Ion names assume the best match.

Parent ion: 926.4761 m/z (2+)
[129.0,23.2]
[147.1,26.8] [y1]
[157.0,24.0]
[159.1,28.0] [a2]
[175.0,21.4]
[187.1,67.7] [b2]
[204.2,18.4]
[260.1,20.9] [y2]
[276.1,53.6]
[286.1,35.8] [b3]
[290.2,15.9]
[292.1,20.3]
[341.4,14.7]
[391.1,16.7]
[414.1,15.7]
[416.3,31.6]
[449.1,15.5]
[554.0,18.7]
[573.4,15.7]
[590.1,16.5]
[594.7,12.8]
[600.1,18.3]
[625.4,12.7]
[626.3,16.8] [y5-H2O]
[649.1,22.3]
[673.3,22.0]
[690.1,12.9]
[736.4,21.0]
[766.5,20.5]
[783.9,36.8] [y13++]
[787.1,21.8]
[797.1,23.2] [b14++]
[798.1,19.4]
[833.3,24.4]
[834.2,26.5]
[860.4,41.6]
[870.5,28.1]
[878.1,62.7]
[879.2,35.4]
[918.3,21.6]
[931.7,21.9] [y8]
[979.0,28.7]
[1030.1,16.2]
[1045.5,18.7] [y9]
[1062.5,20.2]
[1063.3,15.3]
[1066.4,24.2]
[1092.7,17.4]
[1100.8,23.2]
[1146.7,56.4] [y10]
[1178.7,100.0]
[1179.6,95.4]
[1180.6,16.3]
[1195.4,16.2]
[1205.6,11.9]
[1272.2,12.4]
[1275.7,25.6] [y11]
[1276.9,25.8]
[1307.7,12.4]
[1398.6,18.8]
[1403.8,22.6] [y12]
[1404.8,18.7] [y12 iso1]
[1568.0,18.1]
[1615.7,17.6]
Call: SVVYQETNGETRVEIK
Assignment confidence: 99%
Modifications: none; Formula: C79H130N22O29; Theoretical neutral mass: 1850.9374 Da; Organism: Mus musculus; Measured neutral mass: 1850.938 Da; Order taken from the database: S1-V2, G9-E14

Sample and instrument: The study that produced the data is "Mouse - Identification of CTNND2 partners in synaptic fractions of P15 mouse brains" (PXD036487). Sample: Mus musculus. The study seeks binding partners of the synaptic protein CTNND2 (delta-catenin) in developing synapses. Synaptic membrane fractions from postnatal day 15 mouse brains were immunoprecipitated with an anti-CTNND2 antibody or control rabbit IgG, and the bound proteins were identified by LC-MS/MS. Sample conditions: strain: Swiss; material: brain synaptic membrane fraction; time: postnatal day 15. Enzyme: trypsin. Acquisition details: instrument Orbitrap Fusion, fragmentation HCD. Fragment masses are of low resolution, good to about 0.5 m/z.